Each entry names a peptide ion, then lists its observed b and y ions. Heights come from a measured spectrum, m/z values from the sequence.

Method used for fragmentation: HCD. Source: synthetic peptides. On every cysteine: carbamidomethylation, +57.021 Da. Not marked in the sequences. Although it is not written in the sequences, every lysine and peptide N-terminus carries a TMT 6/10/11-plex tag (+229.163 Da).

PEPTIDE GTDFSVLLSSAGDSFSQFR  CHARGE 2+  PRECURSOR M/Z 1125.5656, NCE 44
• [175.1190, 360] "y1"
• [287.1917, 150] "b1"
• [322.1874, 50] "y2"
• [388.2393, 110] "b2"
• [450.2459, 50] "y3"
• [503.2663, 1000] "b3"
• [537.2780, 50] "y4"
• [650.3347, 280] "b4"
• [684.3464, 30] "y5"
• [737.3668, 560] "b5"
• [771.3784, 490] "y6"
• [836.4351, 390] "b6"
• [943.4268, 30] "y8"
• [949.5192, 200] "b7"
• [1014.4639, 30] "y9"
• [1062.6033, 50] "b8"
• [1101.4960, 20] "y10"
• [1188.5280, 60] "y11"
• [1301.6121, 30] "y12"
• [1414.6962, 50] "y13"
• [1513.7645, 20] "y14"

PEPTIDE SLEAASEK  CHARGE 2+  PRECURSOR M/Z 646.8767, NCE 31
• [317.2022, 180] "b1"
• [376.2757, 1000] "y1"
• [430.2863, 150] "b2"
• [505.3183, 310] "y2"
• [559.3289, 650] "b3"
• [592.3503, 410] "y3"
• [630.3660, 390] "b4"
• [663.3875, 240] "y4"
• [701.4031, 170] "b5"
• [734.4246, 530] "y5"
• [863.4672, 360] "y6"
• [917.4777, 180] "b7"
• [976.5513, 360] "y7"

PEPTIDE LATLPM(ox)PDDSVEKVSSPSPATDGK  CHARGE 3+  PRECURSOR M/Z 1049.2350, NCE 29
• [343.2543, 333] "b1"
• [376.2757, 56] "y1"
• [414.2914, 333] "b2"
• [433.2972, 1000] "y2"
• [515.3391, 556] "b3"
• [548.3242, 111] "y3"
• [628.4232, 1000] "b4"
• [649.3718, 111] "y4"
• [816.4720, 222] "y12++"
• [817.4617, 333] "y6"
• [872.5113, 111] "b6"
• [880.9933, 111] "y13++"
• [904.4937, 222] "y7"
• [936.5131, 111] "b13++"
• [974.0436, 333] "y15++"
• [986.0473, 111] "b14++"
• [1001.5465, 556] "y8"
• [1029.5634, 111] "b15++"
• [1031.5570, 222] "y16++"
• [1073.0793, 111] "b16++"
• [1084.5909, 56] "b8"
• [1088.5785, 222] "y9"
• [1137.5969, 333] "y18++"
• [1165.1217, 56] "b18++"
• [1175.6106, 389] "y10"
• [1199.6179, 111] "b9"
• [1259.6410, 333] "y20++"
• [1274.6790, 167] "y11"
• [1357.2040, 111] "b22++"
• [1514.7610, 56] "b12"

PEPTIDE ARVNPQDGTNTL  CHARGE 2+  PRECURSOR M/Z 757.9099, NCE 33
• [233.1496, 60] "y2"
• [347.1925, 10] "y3"
• [448.2692, 40] "b6++"
• [457.3084, 20] "b2"
• [505.7827, 1000] "b7++"
• [534.2934, 30] "b8++"
• [556.3768, 20] "b3"
• [584.8173, 90] "b9++"
• [641.8387, 310] "b10++"
• [670.4198, 90] "b4"
• [692.3625, 250] "b11++"
• [845.4000, 50] "y8"
• [895.5311, 30] "b6"
• [1010.5580, 60] "b7"
• [1067.5795, 20] "b8"
• [1168.6272, 30] "b9"
• [1282.6702, 20] "b10"

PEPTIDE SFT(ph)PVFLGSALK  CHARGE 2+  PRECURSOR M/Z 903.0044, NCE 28
• [317.2022, 80] "b1"
• [376.2757, 180] "y1"
• [464.2707, 110] "b2"
• [489.3598, 70] "y2"
• [560.3969, 50] "y3"
• [645.2847, 190] "b3"
• [647.4290, 40] "y4"
• [704.4504, 170] "y5"
• [817.5345, 120] "y6"
• [841.4058, 70] "b5"
• [964.6029, 120] "y7"
• [988.4742, 50] "b6"
• [1063.6713, 10] "y8"
• [1101.5583, 40] "b7"
• [1160.7241, 1000] "y9"
• [1429.7330, 20] "b11"

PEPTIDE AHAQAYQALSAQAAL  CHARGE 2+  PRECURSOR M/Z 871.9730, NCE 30
• [132.1019, 10] "y1"
• [203.1390, 20] "y2"
• [301.2073, 20] "b1"
• [402.2347, 20] "y4"
• [438.2662, 40] "b2"
• [500.2641, 510] "b7++"
• [509.3033, 40] "b3"
• [535.7827, 1000] "b8++"
• [592.3247, 210] "b9++"
• [635.8407, 150] "b10++"
• [637.3619, 70] "b4"
• [671.3593, 30] "b11++"
• [708.3990, 100] "b5"
• [735.3885, 100] "b12++"
• [770.9071, 140] "b13++"
• [806.4257, 20] "b14++"
• [872.4836, 280] "y9"
• [999.5209, 100] "b7"
• [1070.5581, 110] "b8"
• [1183.6421, 80] "b9"
• [1270.6742, 30] "b10"
• [1341.7113, 20] "b11"

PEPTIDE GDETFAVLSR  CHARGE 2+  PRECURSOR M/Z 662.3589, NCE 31
• [175.1190, 820] "y1"
• [262.1510, 50] "y2"
• [287.1917, 60] "b1"
• [375.2350, 130] "y3"
• [402.2186, 720] "b2"
• [474.3035, 30] "y4"
• [531.2612, 250] "b3"
• [545.3406, 60] "y5"
• [632.3089, 180] "b4"
• [692.4090, 120] "y6"
• [779.3773, 370] "b5"
• [793.4567, 310] "y7"
• [850.4144, 920] "b6"
• [922.4993, 690] "y8"
• [949.4828, 1000] "b7"
• [1037.5262, 70] "y9"
• [1062.5669, 380] "b8"
• [1149.5989, 340] "b9"

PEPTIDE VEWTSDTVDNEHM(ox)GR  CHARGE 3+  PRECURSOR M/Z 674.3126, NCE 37
• [175.1190, 135] "y1"
• [232.1404, 247] "y2"
• [258.6210, 101] "y4++"
• [329.2386, 281] "b1"
• [379.1758, 146] "y3"
• [380.1638, 79] "y6++"
• [437.6772, 90] "y7++"
• [458.2812, 888] "b2"
• [487.2114, 45] "y8++"
• [516.2347, 214] "y4"
• [537.7353, 22] "y9++"
• [595.2488, 34] "y10++"
• [644.3605, 820] "b3"
• [645.2773, 45] "y5"
• [745.4082, 584] "b4"
• [759.3203, 157] "y6"
• [832.4402, 236] "b5"
• [874.3472, 371] "y7"
• [947.4672, 1000] "b6"
• [973.4156, 112] "y8"
• [1048.5149, 348] "b7"
• [1147.5833, 34] "b8"
• [1189.4902, 22] "y10"
• [1262.6102, 124] "b9"
• [1276.5222, 34] "y11"
• [1376.6532, 45] "b10"
• [1505.6957, 34] "b11"

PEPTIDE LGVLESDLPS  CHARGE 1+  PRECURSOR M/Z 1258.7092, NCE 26
• [343.2543, 40] "b1"
• [400.2757, 20] "b2"
• [499.3441, 90] "b3"
• [612.4282, 100] "b4"
• [741.4708, 190] "b5"
• [828.5028, 80] "b6"
• [943.5298, 860] "b7"
• [1056.6139, 1000] "b8"
• [1153.6666, 50] "b9"

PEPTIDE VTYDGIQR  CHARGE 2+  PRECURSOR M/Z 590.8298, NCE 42
• [175.1190, 470] "y1"
• [303.1775, 70] "y2"
• [329.2386, 280] "b1"
• [416.2616, 20] "y3"
• [430.2863, 180] "b2"
• [473.2831, 1000] "y4"
• [588.3100, 40] "y5"
• [593.3496, 90] "b3"
• [708.3766, 370] "b4"
• [751.3734, 20] "y6"
• [765.3980, 490] "b5"
• [852.4210, 130] "y7"
• [878.4821, 90] "b6"

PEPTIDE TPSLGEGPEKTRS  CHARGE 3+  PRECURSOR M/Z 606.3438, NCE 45
• [262.1510, 70] "y2"
• [331.2179, 1000] "b1"
• [360.7319, 120] "y4++"
• [363.1987, 90] "y3"
• [473.7796, 60] "y6++"
• [502.2903, 390] "y7++"
• [515.3027, 460] "b3"
• [566.8116, 20] "y8++"
• [595.3223, 70] "y9++"
• [628.3867, 130] "b4"
• [651.8644, 100] "y10++"
• [685.4082, 220] "b5"
• [695.3804, 70] "y11++"
• [720.4565, 40] "y4"
• [727.9164, 10] "b10++"
• [743.9068, 330] "y12++"
• [778.4402, 20] "b11++"
• [814.4508, 130] "b6"
• [856.4908, 20] "b12++"
• [871.4723, 60] "b7"
• [946.5519, 40] "y6"
• [968.5250, 10] "b8"
• [1003.5734, 100] "y7"
• [1097.5676, 20] "b9"
• [1132.6160, 20] "y8"
• [1189.6375, 90] "y9"
• [1302.7214, 30] "y10"
• [1389.7535, 20] "y11"

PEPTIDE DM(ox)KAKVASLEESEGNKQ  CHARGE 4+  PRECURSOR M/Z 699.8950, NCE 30
• [147.0764, 357] "y1"
• [338.2030, 143] "y4++"
• [345.1971, 214] "b1"
• [446.2403, 143] "y6++"
• [483.3018, 143] "b7+++"
• [504.3343, 428] "y2"
• [512.3125, 214] "b8+++"
• [550.0072, 286] "b9+++"
• [593.0214, 714] "b10+++"
• [618.3773, 286] "y3"
• [636.0356, 857] "b11+++"
• [665.0463, 643] "b12+++"
• [675.3987, 1000] "y4"
• [708.0605, 643] "b13+++"
• [727.0676, 286] "b14+++"
• [765.0820, 143] "b15+++"
• [804.4413, 143] "y5"
• [884.1679, 143] "b16+++"
• [891.4733, 143] "y6"
• [953.5497, 71] "b11++"
• [1020.5159, 71] "y7"

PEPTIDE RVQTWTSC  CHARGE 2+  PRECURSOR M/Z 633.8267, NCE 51
• [179.0485, 1000] "y1"
• [266.0805, 250] "y2"
• [357.7266, 80] "b4++"
• [386.2713, 250] "b1"
• [450.7663, 20] "b5++"
• [485.3397, 250] "b2"
• [613.3983, 70] "b3"
• [714.4460, 60] "b4"

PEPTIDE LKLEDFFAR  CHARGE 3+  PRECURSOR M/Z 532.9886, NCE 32
• [175.1190, 310] "y1"
• [246.1561, 20] "y2"
• [343.2543, 50] "b1"
• [350.7597, 90] "b2++"
• [393.2245, 20] "y3"
• [407.3018, 60] "b3++"
• [471.8231, 130] "b4++"
• [529.3365, 1000] "b5++"
• [540.2929, 430] "y4"
• [602.8707, 340] "b6++"
• [627.8558, 120] "y8++"
• [655.3198, 60] "y5"
• [676.4049, 320] "b7++"
• [711.9235, 270] "b8++"
• [784.3624, 30] "y6"
• [897.4465, 30] "y7"